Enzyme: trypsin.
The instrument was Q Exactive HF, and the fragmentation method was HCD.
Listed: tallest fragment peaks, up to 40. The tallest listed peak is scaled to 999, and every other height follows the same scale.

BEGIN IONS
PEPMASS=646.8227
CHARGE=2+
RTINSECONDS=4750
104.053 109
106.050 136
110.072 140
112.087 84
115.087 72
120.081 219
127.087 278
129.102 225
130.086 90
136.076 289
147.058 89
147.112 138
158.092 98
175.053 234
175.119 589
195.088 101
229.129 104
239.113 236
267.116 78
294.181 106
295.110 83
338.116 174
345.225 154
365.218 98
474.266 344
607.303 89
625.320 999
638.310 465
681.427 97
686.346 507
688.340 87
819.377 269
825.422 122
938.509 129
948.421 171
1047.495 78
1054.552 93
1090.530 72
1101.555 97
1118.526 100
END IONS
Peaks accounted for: 175.12 = y1 +R | 345.23 = y3 +VA | 474.27 = y4 +E | 686.35 = y6 +PD | 175.05 = b1 +[Carbamyl]-M | 338.12 = b2 +Y | 607.30 = b4 +LR | 819.38 = b6 +PD | 948.42 = b7 +E | 1047.50 = b8 +V | 1118.53 = b9 +A | 158.09 = y1-17 | 229.13 = y2-17 | 825.42 = y7-17 | 938.51 = y8-17 | 1101.56 = y9-17 | 147.06 = a1 | 1090.53 = a9 | 638.31 = precursor-17^2+ | 104.05 = Imm-M | 112.09 = Imm-R-17 | 136.08 = Imm-Y
Assignment: [Carbamyl]-MYLRPDEVAR - strong, 90%
Intensity explained: 57%